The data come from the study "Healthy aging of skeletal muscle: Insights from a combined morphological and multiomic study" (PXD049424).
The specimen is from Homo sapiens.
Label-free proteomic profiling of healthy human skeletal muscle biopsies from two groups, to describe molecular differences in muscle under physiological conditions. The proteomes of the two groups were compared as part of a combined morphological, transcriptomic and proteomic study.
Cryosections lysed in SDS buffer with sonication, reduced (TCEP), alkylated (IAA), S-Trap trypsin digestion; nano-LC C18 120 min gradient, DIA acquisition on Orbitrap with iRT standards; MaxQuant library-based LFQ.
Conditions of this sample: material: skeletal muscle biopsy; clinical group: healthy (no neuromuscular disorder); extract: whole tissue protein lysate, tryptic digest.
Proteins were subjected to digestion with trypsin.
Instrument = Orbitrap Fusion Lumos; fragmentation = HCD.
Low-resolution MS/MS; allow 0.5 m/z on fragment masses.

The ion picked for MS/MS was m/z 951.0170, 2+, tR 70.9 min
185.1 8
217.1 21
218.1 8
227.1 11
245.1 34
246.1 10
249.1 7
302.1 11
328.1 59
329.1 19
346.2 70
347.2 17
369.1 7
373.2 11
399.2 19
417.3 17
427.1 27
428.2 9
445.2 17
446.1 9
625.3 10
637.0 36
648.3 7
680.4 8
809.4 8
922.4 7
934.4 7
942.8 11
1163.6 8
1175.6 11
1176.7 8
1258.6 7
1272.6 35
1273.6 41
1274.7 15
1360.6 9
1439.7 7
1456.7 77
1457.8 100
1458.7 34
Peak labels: 1456.7 y14+, 346.2 b3+, 328.1 b3-H2O+, 637.0 y12++, 1272.6 y12+, 245.1 b2+, 427.1 b4-H2O+, 217.1 a2+, 445.2 b4+, 347.2 y3+, 417.3 a4+, 227.1 b2-H2O+, 1175.6 y11+, 942.8 parent-NH3++, 428.2 b4-H2O+ 13C, 1176.7 y11+ 13C, 680.4 y13++, 648.3 y6+
Candidates: {"PFTVPSPPTSLEITSVTK": "probable, 90%"}
PTMs: none; Formula: C87H141N19O28; Precursor error: +0.1 ppm; Bonds covered: 8 of 17; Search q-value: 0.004; Species: Homo sapiens; Observed mass: 1900.019 Da; Cleavage: one end was not made by the enzyme; Order not shown by the fragments: P1-F2, P8-E12, I13-S15, V16-K18